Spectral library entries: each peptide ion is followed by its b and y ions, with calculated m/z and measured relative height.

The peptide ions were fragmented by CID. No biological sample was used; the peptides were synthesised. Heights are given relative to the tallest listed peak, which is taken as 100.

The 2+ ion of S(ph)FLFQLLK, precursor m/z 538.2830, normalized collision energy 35
Mz 260.1969 Int 13 <y2+>; Mz 315.0740 Int 8 <b2+>; Mz 373.2809 Int 20 <y3+>; Mz 381.2496 Int 3 <y6++>;
Mz 428.1581 Int 65 <b3+>; Mz 501.3395 Int 30 <y4+>; Mz 575.2265 Int 12 <b4+>; Mz 648.4079 Int 100 <y5+>;
Mz 703.2851 Int 5 <b5+>; Mz 761.4920 Int 35 <y6+>; Mz 816.3691 Int 5 <b6+>; Mz 908.5604 Int 1 <y7+>;
Mz 929.4532 Int 10 <b7+>

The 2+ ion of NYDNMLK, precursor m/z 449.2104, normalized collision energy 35
Mz 147.1128 Int 4 <y1+>; Mz 260.1969 Int 3 <y2+>; Mz 278.1135 Int 29 <b2+>; Mz 391.2374 Int 1 <y3+>;
Mz 392.1889 Int 8 <y6++>; Mz 393.1405 Int 2 <b3+>; Mz 505.2803 Int 6 <y4+>; Mz 620.3073 Int 100 <y5+>;
Mz 638.2239 Int 2 <b5+>; Mz 751.3079 Int 4 <b6+>; Mz 783.3705 Int 7 <y6+>

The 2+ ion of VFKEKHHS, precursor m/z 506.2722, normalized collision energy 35
Mz 243.1088 Int 26 <y2+>; Mz 247.1441 Int 10 <b2+>; Mz 375.2391 Int 5 <b3+>; Mz 380.1677 Int 30 <y3+>;
Mz 383.2037 Int 32 <y6++>; Mz 453.7509 Int 100 <b7++>; Mz 456.7379 Int 14 <y7++>; Mz 632.3766 Int 21 <b5+>;
Mz 637.3052 Int 18 <y5+>; Mz 765.4002 Int 21 <y6+>; Mz 769.4355 Int 6 <b6+>

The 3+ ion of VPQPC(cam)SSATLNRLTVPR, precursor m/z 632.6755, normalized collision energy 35
Mz 325.1870 Int 2 <b3+>; Mz 535.3275 Int 2 <y9++>; Mz 570.8460 Int 3 <y10++>; Mz 614.3621 Int 3 <y11++>;
Mz 657.8781 Int 5 <y12++>; Mz 737.8934 Int 2 <y13++>; Mz 786.4197 Int 100 <y14++>; Mz 850.4490 Int 20 <y15++>;
Mz 898.9754 Int 3 <y16++>

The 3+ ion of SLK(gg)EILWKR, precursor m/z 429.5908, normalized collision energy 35
Mz 175.1190 Int 2 <y1+>; Mz 201.1234 Int 5 <b2+>; Mz 245.1503 Int 2 <y3++>; Mz 301.6923 Int 4 <y4++>;
Mz 303.2139 Int 3 <y2+>; Mz 358.2343 Int 14 <y5++>; Mz 422.7556 Int 2 <y6++>; Mz 443.2613 Int 3 <b3+>;
Mz 489.2932 Int 9 <y3+>; Mz 543.8246 Int 100 <y7++>; Mz 572.3038 Int 4 <b4+>; Mz 600.3666 Int 4 <y8++>;
Mz 602.3773 Int 4 <y4+>; Mz 685.3879 Int 2 <b5+>; Mz 715.4614 Int 1 <y5+>

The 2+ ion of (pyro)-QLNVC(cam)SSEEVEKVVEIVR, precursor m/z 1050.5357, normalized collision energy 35
Mz 339.1663 Int 44 <b3+>; Mz 387.2714 Int 18 <y3+>; Mz 438.2347 Int 53 <b4+>; Mz 516.3140 Int 44 <y4+>;
Mz 535.8320 Int 2 <y9++>; Mz 598.2654 Int 23 <b5+>; Mz 600.3533 Int 10 <y10++>; Mz 615.3824 Int 74 <y5+>;
Mz 685.2974 Int 11 <b6+>; Mz 693.8139 Int 7 <b12++>; Mz 708.3907 Int 15 <y12++>; Mz 714.4509 Int 75 <y6+>;
Mz 743.3481 Int 3 <b13++>; Mz 751.9067 Int 26 <y13++>; Mz 772.3294 Int 8 <b7+>; Mz 792.8823 Int 6 <b14++>;
Mz 831.9220 Int 74 <y14++>; Mz 842.5458 Int 85 <y7+>; Mz 857.4036 Int 4 <b15++>; Mz 881.4562 Int 33 <y15++>;
Mz 901.3720 Int 9 <b8+>; Mz 913.9457 Int 7 <b16++>; Mz 938.4777 Int 30 <y16++>; Mz 963.4799 Int 4 <b17++>;
Mz 971.5884 Int 100 <y8+>; Mz 995.0197 Int 12 <y17++>; Mz 1030.4146 Int 19 <b9+>; Mz 1070.6569 Int 68 <y9+>;
Mz 1129.4830 Int 11 <b10+>; Mz 1199.6995 Int 65 <y10+>; Mz 1258.5256 Int 13 <b11+>; Mz 1328.7421 Int 41 <y11+>;
Mz 1386.6206 Int 7 <b12+>; Mz 1415.7740 Int 64 <y12+>; Mz 1485.6890 Int 42 <b13+>; Mz 1502.8060 Int 65 <y13+>;
Mz 1584.7574 Int 14 <b14+>; Mz 1662.8367 Int 43 <y14+>; Mz 1713.8000 Int 12 <b15+>; Mz 1761.9052 Int 1 <y15+>;
Mz 1826.8840 Int 3 <b16+>; Mz 1925.9525 Int 7 <b17+>

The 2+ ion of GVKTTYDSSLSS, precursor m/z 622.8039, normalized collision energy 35
Mz 193.0819 Int 9 <y2+>; Mz 285.1921 Int 3 <b3+>; Mz 306.1660 Int 3 <y3+>; Mz 386.2398 Int 4 <b4+>;
Mz 393.1980 Int 4 <y4+>; Mz 426.7085 Int 1 <b8++>; Mz 470.2245 Int 3 <b9++>; Mz 480.2300 Int 10 <y5+>;
Mz 487.2875 Int 11 <b5+>; Mz 526.7666 Int 25 <b10++>; Mz 544.7590 Int 5 <y10++>; Mz 570.2826 Int 100 <b11++>;
Mz 594.2932 Int 3 <y11++>; Mz 595.2570 Int 18 <y6+>; Mz 650.3508 Int 24 <b6+>; Mz 758.3203 Int 13 <y7+>;
Mz 765.3777 Int 19 <b7+>; Mz 852.4098 Int 14 <b8+>; Mz 859.3680 Int 5 <y8+>; Mz 939.4418 Int 14 <b9+>;
Mz 960.4156 Int 19 <y9+>; Mz 1052.5259 Int 69 <b10+>; Mz 1088.5106 Int 8 <y10+>; Mz 1139.5579 Int 3 <b11+>

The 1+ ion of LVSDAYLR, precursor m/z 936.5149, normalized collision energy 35
Mz 451.2664 Int 2 <y3+>; Mz 486.2558 Int 2 <b5+>; Mz 522.3035 Int 100 <y4+>; Mz 637.3304 Int 3 <y5+>;
Mz 649.3192 Int 5 <b6+>; Mz 724.3624 Int 2 <y6+>; Mz 762.4033 Int 2 <b7+>; Mz 823.4308 Int 2 <y7+>

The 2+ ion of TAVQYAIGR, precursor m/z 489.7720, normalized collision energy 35
Mz 173.0921 Int 21 <b2+>; Mz 175.1190 Int 4 <y1+>; Mz 232.1404 Int 31 <y2+>; Mz 272.1605 Int 27 <b3+>;
Mz 345.2245 Int 31 <y3+>; Mz 354.1954 Int 6 <y6++>; Mz 400.2191 Int 18 <b4+>; Mz 403.7296 Int 100 <y7++>;
Mz 416.2616 Int 43 <y4+>; Mz 439.2481 Int 3 <y8++>; Mz 563.2824 Int 17 <b5+>; Mz 579.3250 Int 85 <y5+>;
Mz 634.3195 Int 12 <b6+>; Mz 707.3835 Int 79 <y6+>; Mz 747.4036 Int 18 <b7+>; Mz 804.4250 Int 3 <b8+>;
Mz 806.4519 Int 44 <y7+>; Mz 877.4890 Int 1 <y8+>

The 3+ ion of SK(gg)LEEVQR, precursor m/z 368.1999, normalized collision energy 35
Mz 152.0924 Int 4 <y2++>; Mz 165.5922 Int 2 <b2++>; Mz 175.1190 Int 12 <y1+>; Mz 201.6266 Int 28 <y3++>;
Mz 222.1343 Int 6 <b3++>; Mz 266.1479 Int 10 <y4++>; Mz 286.6556 Int 38 <b4++>; Mz 303.1775 Int 100 <y2+>;
Mz 330.1772 Int 75 <b2+>; Mz 351.1768 Int 100 <b5++>; Mz 387.2112 Int 62 <y6++>; Mz 400.7111 Int 34 <b6++>;
Mz 402.2459 Int 71 <y3+>; Mz 443.2613 Int 24 <b3+>; Mz 464.7404 Int 14 <b7++>; Mz 508.2802 Int 3 <y7++>;
Mz 531.2885 Int 65 <y4+>; Mz 572.3038 Int 20 <b4+>; Mz 660.3311 Int 5 <y5+>; Mz 701.3464 Int 31 <b5+>;
Mz 800.4149 Int 1 <b6+>

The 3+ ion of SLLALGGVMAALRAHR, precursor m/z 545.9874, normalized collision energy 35
Mz 175.1190 Int 2 <y1+>; Mz 201.1234 Int 9 <b2+>; Mz 314.2074 Int 7 <b3+>; Mz 362.2223 Int 2 <y6++>;
Mz 385.2445 Int 9 <b4+>; Mz 397.7408 Int 2 <y7++>; Mz 463.2611 Int 4 <y8++>; Mz 498.3286 Int 18 <b5+>;
Mz 512.7953 Int 4 <y9++>; Mz 539.3161 Int 7 <y4+>; Mz 541.3060 Int 5 <y10++>; Mz 555.3501 Int 3 <b6+>;
Mz 569.8167 Int 55 <y11++>; Mz 612.3715 Int 1 <b7+>; Mz 626.3588 Int 43 <y12++>; Mz 661.8773 Int 54 <y13++>;
Mz 662.8921 Int 5 <b14++>; Mz 711.4399 Int 2 <b8+>; Mz 718.4194 Int 100 <y14++>; Mz 731.4216 Int 1 <b15++>